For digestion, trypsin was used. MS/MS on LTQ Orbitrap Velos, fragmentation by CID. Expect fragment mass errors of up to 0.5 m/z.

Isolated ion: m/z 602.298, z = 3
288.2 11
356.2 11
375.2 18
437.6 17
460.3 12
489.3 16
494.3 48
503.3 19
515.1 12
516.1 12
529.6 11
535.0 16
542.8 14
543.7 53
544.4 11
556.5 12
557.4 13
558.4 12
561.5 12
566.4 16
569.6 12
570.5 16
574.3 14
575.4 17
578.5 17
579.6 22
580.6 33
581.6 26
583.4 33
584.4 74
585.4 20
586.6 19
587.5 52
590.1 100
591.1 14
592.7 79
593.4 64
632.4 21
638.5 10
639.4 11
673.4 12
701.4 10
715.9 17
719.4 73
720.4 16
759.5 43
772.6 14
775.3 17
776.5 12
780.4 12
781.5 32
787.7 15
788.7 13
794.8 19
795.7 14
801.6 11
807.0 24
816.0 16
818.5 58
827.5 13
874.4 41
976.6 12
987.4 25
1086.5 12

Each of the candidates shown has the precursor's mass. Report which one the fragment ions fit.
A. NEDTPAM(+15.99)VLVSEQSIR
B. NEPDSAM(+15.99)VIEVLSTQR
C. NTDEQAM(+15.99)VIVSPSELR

A fits best.

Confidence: 0.99
Peak identities: y2 = 288.2; y3 = 375.2; b4 = 460.3; b9²⁺ = 494.3; y4 = 503.3; y9²⁺ = 516.1; b10²⁺ = 543.7; b11-H2O²⁺ = 578.5; b11²⁺ = 587.5; y5 = 632.4; y12²⁺ = 673.4; y6-H2O = 701.4; b13²⁺ = 715.9; y6 = 719.4; y6 M+1 = 720.4; b14²⁺ = 759.5; b7 = 775.3; y14²⁺ = 781.5; b15²⁺ = 816.0; y7 = 818.5; b8 = 874.4; b9 = 987.4; b10 = 1086.5